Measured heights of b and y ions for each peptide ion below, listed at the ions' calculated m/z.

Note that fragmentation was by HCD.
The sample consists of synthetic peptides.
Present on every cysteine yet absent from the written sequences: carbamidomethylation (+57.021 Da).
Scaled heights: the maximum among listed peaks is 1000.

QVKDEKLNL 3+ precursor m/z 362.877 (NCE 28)
132.102	1000 y1+
228.134	236 b2+
246.145	196 y2+
364.701	75 b6++
430.248	173 y7++
471.256	69 b4+
478.264	79 b8++
479.782	101 y8++
487.324	105 y4+
600.299	403 b5+
616.366	87 y5+
728.394	181 b6+
731.393	180 y6+
841.478	85 b7+

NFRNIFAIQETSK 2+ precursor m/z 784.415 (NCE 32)
147.113	314 y1+
234.145	500 y2+
335.193	458 y3+
418.220	208 b3+
432.230	54 b7++
464.235	283 y4+
552.801	52 b9++
592.294	413 y5+
645.347	180 b5+
705.378	201 y6+
776.415	508 y7+
792.415	346 b6+
863.452	853 b7+
923.483	171 y8+
976.536	1000 b8+
1104.595	470 b9+
1150.610	86 y10+
1233.637	555 b10+
1334.685	181 b11+
1421.717	64 b12+

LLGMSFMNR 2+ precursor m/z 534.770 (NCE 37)
175.119	373 y1+
227.175	207 b2+
284.197	118 b3+
567.271	97 y4+
654.303	285 y5+
785.343	75 y6+
842.365	1000 y7+
955.449	159 y8+

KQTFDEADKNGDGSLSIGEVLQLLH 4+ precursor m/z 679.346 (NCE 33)
156.077	1000 y1+
255.655	13 y4++
257.161	81 b2+
269.161	466 y2+
312.197	108 y5++
358.208	89 b3+
361.732	71 y6++
375.177	19 b6++
382.245	360 y3+
454.764	9 y8++
498.555	19 b14+++
505.277	84 b4+
510.303	322 y4+
511.306	111 y9++
532.256	11 b9++
565.260	110 b16+++
589.278	21 b10++
617.789	28 b11++
620.304	132 b5+
623.388	643 y5+
675.302	99 b12++
703.813	77 b13++
722.456	247 y6+
747.329	304 b14++
749.346	113 b6+
803.871	157 b15++
820.384	112 b7+
847.387	243 b16++
851.499	118 y7+
903.929	36 b17++
908.520	496 y8+
932.440	54 b18++
935.411	119 b8+
996.961	143 b19++
1021.604	46 y9+
1046.495	34 b20++
1063.505	14 b9+
1108.636	31 y10+

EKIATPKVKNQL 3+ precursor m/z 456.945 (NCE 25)
132.102	87 y1+
258.145	25 b2+
260.160	24 y2+
301.187	18 y5++
371.229	66 b3+
374.203	23 y3+
413.761	245 y7++
434.269	9 b8++
442.266	79 b4+
464.285	172 y8++
498.316	16 b9++
499.803	289 y9++
502.298	65 y4+
543.314	34 b5+
555.338	38 b10++
556.345	1000 y10++
601.367	193 y5+
619.367	96 b11++
620.393	112 y11++
729.462	37 y6+
826.515	90 y7+
867.530	9 b8+
998.599	10 y9+

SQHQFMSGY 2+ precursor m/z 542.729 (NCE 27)
182.081	1000 y1+
216.098	32 b2+
239.103	775 y2+
314.646	6 b5++
326.135	347 y3+
353.157	109 b3+
380.166	25 b6++
423.682	44 b7++
452.193	53 b8++
457.175	65 y4+
481.215	281 b4+
604.244	14 y5+
628.284	506 b5+
759.324	523 b6+
846.356	301 b7+
869.361	42 y7+
903.378	282 b8+

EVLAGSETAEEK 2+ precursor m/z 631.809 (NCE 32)
147.113	38 y1+
229.118	647 b2+
276.155	95 y2+
342.202	171 b3+
397.182	6 y7++
405.198	88 y3+
413.239	26 b4+
461.212	11 y9++
470.261	4 b5+
476.235	119 y4+
517.754	40 y10++
577.283	159 y5+
706.325	99 y6+
793.357	181 y7+
850.379	1000 y8+
921.416	840 y9+
1034.500	445 y10+
1133.568	6 y11+

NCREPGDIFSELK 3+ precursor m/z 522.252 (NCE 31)
147.113	133 y1+
216.095	14 b3++
260.197	261 y2+
275.081	50 b2+
280.616	47 b4++
312.174	102 y5++
329.142	22 b5++
357.653	45 b6++
368.716	37 y6++
389.239	49 y3+
415.167	248 b7++
431.182	45 b3+
471.709	59 b8++
476.271	488 y4+
503.266	73 y9++
545.243	11 b9++
560.225	208 b4+
623.340	1000 y5+
645.838	209 y11++
714.299	52 b6+
725.853	217 y12++
736.424	209 y6+
829.326	571 b7+
851.451	139 y7+
908.472	95 y8+
942.410	94 b8+
1005.525	47 y9+
1089.478	6 b9+
1305.553	12 b11+

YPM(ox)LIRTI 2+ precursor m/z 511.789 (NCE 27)
132.102	15 y1+
233.150	5 y2+
261.123	62 b2+
381.731	40 y6++
389.251	56 y3+
395.718	12 b6++
408.159	17 b3+
430.257	1000 y7++
446.241	14 b7++
502.335	83 y4+
521.243	13 b4+
615.419	132 y5+
634.327	9 b5+
762.454	172 y6+
859.507	77 y7+

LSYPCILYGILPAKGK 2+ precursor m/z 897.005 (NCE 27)
147.113	211 y1+
201.123	112 b2+
204.134	181 y2+
332.229	81 y3+
461.239	67 b4+
500.319	1000 y5+
613.403	271 y6+
715.415	654 y13++
726.487	82 y7+
783.509	444 y8+
796.947	110 y14++
847.438	133 b7+
946.572	563 y9+
1059.656	379 y10+
1067.523	59 b9+
1172.740	142 y11+
1332.771	75 y12+
1429.824	138 y13+

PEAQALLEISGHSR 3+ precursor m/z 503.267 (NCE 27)
175.119	302 y1+
227.103	299 b2+
328.677	259 y6++
449.741	182 y8++
456.231	559 y4+
541.801	123 y10++
543.263	1000 y5+
610.320	583 b6+
641.349	417 y12++
656.347	491 y6+
705.870	234 y13++
723.404	249 b7+
785.390	389 y7+
852.446	484 b8+

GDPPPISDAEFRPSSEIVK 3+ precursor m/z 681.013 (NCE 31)
147.113	225 y1+
173.056	51 b2+
246.181	126 y2+
270.108	110 b3+
359.265	46 y3+
367.161	55 b4+
531.801	203 y9++
631.841	118 y11++
689.354	44 y12++
732.870	188 y13++
759.425	47 y7+
789.412	127 y14++
837.938	1000 y15++
886.465	846 y16++
898.429	17 b17++
934.991	103 y17++
1062.594	23 y9+
1262.674	28 y11+
1464.733	33 y13+